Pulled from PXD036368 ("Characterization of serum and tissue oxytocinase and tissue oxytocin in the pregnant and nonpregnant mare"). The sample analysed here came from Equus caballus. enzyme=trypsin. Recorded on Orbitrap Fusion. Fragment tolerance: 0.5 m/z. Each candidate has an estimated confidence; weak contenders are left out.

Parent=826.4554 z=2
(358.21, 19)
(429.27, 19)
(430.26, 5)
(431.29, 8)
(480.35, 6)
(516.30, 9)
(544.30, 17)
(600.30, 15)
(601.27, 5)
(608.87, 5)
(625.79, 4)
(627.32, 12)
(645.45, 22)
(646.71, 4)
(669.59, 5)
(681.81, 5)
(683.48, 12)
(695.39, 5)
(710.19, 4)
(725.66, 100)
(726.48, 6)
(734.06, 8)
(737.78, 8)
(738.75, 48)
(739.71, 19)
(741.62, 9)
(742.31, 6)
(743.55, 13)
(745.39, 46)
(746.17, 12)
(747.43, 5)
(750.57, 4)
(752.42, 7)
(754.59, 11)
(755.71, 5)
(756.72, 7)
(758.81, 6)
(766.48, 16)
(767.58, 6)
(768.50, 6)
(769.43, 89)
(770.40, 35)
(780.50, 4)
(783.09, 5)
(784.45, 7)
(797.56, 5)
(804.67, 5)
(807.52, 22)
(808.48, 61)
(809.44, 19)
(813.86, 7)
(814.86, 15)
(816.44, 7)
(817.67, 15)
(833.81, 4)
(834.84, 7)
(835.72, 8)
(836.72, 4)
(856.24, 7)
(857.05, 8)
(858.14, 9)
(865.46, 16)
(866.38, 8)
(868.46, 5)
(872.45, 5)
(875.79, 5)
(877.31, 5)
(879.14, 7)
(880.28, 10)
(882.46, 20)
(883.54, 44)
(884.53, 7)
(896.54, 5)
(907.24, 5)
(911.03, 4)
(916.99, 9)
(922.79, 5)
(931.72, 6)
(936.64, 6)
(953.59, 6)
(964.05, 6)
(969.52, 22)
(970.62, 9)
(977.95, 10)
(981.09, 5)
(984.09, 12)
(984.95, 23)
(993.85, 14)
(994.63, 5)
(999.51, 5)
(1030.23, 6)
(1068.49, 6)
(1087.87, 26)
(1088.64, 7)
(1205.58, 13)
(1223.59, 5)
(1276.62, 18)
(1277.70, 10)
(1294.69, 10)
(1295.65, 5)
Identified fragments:
m/z 358.21: y4
m/z 429.27: y5
m/z 769.43: y8
m/z 882.46: y9
m/z 969.52: y10
m/z 683.48: b6
m/z 883.54: b8
m/z 1223.59: b11
m/z 1294.69: b12
m/z 1205.58: b11-18
m/z 1276.62: b12-18
m/z 865.46: b8-18 or y9-17
m/z 817.67: prec-18^2
m/z 430.26: y5 isotope
m/z 884.53: b8 isotope
m/z 970.62: y10 isotope
m/z 1277.70: b12-18 isotope
Suggested sequence: LILDEVSLPGWAPGGK (0.90)
Chemical formula: C77H122N18O22; Monoisotopic mass: 1650.8981 Da; Mass error: -1.1 ppm; Cleavages seen: 5 of 15; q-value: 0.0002; Residues whose order the peaks leave open: L1-V6, P9-W11, P13-K16